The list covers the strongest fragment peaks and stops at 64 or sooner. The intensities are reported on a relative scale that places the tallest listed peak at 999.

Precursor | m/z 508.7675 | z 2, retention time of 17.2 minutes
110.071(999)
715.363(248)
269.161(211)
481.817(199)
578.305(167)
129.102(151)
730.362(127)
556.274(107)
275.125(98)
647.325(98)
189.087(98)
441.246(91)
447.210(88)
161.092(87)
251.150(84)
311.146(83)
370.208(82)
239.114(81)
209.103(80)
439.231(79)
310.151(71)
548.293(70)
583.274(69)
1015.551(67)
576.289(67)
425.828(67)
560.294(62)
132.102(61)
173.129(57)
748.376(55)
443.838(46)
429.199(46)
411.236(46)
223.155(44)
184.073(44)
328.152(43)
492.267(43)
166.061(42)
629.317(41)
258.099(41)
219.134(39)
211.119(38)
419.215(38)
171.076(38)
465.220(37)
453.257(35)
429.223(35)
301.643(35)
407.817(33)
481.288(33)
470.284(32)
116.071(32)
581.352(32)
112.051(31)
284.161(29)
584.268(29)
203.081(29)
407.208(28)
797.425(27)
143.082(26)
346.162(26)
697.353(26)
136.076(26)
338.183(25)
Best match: TSIHHATHL
Confidence in the match: very high, 99%
Competing matches: none
Elemental formula: C44H69N15O13; Theoretical neutral mass: 1015.5199 Da; Precursor mass error: +0.5 ppm; Order not shown by the fragments: T1-S2
Identified fragments:
110.071(999) imm. H
715.363(248) y6
269.161(211) y2
481.817(199) unknown
578.305(167) y5
129.102(151) unknown
730.362(127) b7-H2O
556.274(107) unknown
275.125(98) int(HH)
647.325(98) b6
189.087(98) b2
441.246(91) y4
447.210(88) int(HHAT)
161.092(87) a2
251.150(84) y2-H2O
311.146(83) unknown
370.208(82) y3
239.114(81) int(TH)
209.103(80) int(HA)
439.231(79) b4
310.151(71) int(HAT)
548.293(70) a5
583.274(69) unknown
1015.551(67) unknown
576.289(67) b5
425.828(67) unknown
560.294(62) y5-H2O
132.102(61) y1
173.129(57) unknown
748.376(55) b7
443.838(46) unknown
429.199(46) unknown
411.236(46) a4
223.155(44) unknown
184.073(44) unknown
328.152(43) unknown
492.267(43) unknown
166.061(42) unknown
629.317(41) b6-H2O
258.099(41) unknown
219.134(39) unknown
211.119(38) int(TH-CO)
419.215(38) unknown
171.076(38) b2-H2O
465.220(37) unknown
453.257(35) unknown
429.223(35) unknown
301.643(35) unknown
407.817(33) unknown
481.288(33) unknown
470.284(32) unknown
116.071(32) unknown
581.352(32) unknown
112.051(31) unknown
284.161(29) b3-H2O
584.268(29) unknown
203.081(29) unknown
407.208(28) unknown
797.425(27) unknown
143.082(26) unknown
346.162(26) int(HHA)
697.353(26) y6-H2O
136.076(26) unknown
338.183(25) int(SIH)

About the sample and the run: The sample originates from Homo sapiens. Recorded for this sample: material: lung tumor tissue; clinical group: non-small cell lung carcinoma; extract: MHC class I immunoprecipitation (W6/32), eluted peptides. The spectra come from peptides that were not subjected to protease digestion. Measured on orbitrap.